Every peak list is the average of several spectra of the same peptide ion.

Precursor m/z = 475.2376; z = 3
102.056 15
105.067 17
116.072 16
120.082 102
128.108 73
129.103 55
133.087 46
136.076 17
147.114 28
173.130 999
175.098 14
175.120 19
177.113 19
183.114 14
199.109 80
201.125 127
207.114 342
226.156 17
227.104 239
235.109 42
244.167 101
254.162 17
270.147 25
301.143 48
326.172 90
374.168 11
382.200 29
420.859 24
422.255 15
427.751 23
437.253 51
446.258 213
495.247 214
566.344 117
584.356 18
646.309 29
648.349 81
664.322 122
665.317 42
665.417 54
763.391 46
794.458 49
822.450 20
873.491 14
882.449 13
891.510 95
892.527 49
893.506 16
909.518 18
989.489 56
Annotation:
mz,ion
147.114,y1
244.167,y2
664.322,y5
763.391,y6
382.200,y6++
989.489,y8
495.247,y8++
201.125,b2
129.103,y1-H2O
226.156,y2-H2O
566.344,y5-H3PO4
646.309,y5-H2O
665.417,y6-H3PO4
794.458,y7-H3PO4
891.510,y8-H3PO4
446.258,y8-H3PO4++
183.114,b2-H2O
270.147,b3-H2O
173.130,a2
199.109,internal PE-CO
207.114,internal SF-CO
227.104,internal PE
235.109,internal SF
254.162,internal PR
326.172,internal PEV
374.168,internal FPE
102.056,imm. E
120.082,imm. F
665.317,y5 isotope
892.527,y8-H3PO4 isotope
Interpretation: SISFPEVPRS(+79.97)PK
Reliability: very strong, 99%
Modified residues: phosphorylation on S10
Calculated mass: 1422.6908 Da
Bonds covered: 6 of 11
From protein: Supervillin (Svil, Q8K4L3)
Location: 218-229
Taxon: Mus musculus
Order not shown by the fragments: S1-I2, S3-F4, P5-E6, P8-S10

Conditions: Biological source: Mus musculus. Acquired with HCD fragmentation.